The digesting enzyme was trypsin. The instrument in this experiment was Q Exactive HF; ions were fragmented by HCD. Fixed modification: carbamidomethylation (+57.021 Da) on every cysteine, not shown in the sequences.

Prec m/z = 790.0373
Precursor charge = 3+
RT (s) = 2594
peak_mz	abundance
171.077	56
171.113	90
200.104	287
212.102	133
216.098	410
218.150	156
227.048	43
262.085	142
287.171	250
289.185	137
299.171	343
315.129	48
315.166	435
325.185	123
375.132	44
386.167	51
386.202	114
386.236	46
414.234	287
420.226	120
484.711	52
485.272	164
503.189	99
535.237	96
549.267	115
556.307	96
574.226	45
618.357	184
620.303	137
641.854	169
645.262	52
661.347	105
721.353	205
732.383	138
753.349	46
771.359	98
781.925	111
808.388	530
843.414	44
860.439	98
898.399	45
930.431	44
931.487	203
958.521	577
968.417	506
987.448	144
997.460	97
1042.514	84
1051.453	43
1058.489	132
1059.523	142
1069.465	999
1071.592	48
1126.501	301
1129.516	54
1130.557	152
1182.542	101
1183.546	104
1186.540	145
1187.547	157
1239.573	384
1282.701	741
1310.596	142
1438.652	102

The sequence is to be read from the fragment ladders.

Since the precursor at m/z 790.0373 has charge 3+, its neutral mass is 2367.090 Da.

Take water plus a proton (19.018) as the start and read the y series from the C-terminus:
y2 218.150: +199.132 = a gap (could be A + K, in either order)
y3 289.185: +71.035 = A
y4 420.226: +131.041 = M
y5 549.267: +129.041 = E
y6 620.303: +71.036 = A
y7 721.353: +101.050 = T
y8 808.388: +87.035 = S
y9 968.417: +160.029 = C(+57.02)
y10 1069.465: +101.048 = T
y11 1182.542: +113.077 = L/I
y12 1239.573: +57.031 = G
y13 1310.596: +71.023 = A
y 1438.652: +128.056 = a gap (could be Q, or A + G, in either order)
End of the y ladder to MH+: 929.45 = a gap of unknown composition

b series, N-terminal residue first, counted from a proton (1.007):
b 216.098: +215.091 = a gap (could be N + T, or Q + S, in either order)
b 315.166: +99.068 = V
b 414.234: +99.068 = V
b 485.272: +71.038 = A
b 556.307: +71.035 = A
b 930.431: +374.124 = a gap of unknown composition
b 987.448: +57.017 = G
b 1058.489: +71.041 = A
b 1129.516: +71.027 = A
b 1186.540: +57.024 = G

These steps get as far as (215.091 Da)VVAA(374.124 Da)GAAGLTCSTAEMA(199.132 Da), leaving the gaps open. Each L may be isoleucine.

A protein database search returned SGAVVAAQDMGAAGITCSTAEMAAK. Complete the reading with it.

215.091: SGA, 215.091 by calculation
374.124: QDM, 374.126 by calculation
199.132: AK, 199.132 by calculation
Peptide mass: 2367.087 Da (calculated).

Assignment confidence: 99%
Fragment annotation: 171.113 (int. AV), 200.104 (int. AQ), 216.098 (b3), 218.150 (y2), 262.085 (int. TC), 287.171 (a4), 289.185 (y3), 315.129 (int. AQD), 315.166 (b4), 375.132 (int. QDM), 386.167 (int. AAQD), 386.236 (a5), 414.234 (b5), 420.226 (y4), 484.711 (y9^2), 485.272 (b6), 535.237 (y10^2), 549.267 (y5), 556.307 (b7), 620.303 (y6), 721.353 (y7), 808.388 (y8), 898.399 (y18-NH3^2), 930.431 (b10), 968.417 (y9), 987.448 (b11), 1051.453 (y10-H2O), 1058.489 (b12), 1069.465 (y10), 1129.516 (b13), 1182.542 (y11), 1183.546 (y11 isotope), 1186.540 (b14), 1187.547 (b14 isotope), 1239.573 (y12), 1310.596 (y13), 1438.652 (y15)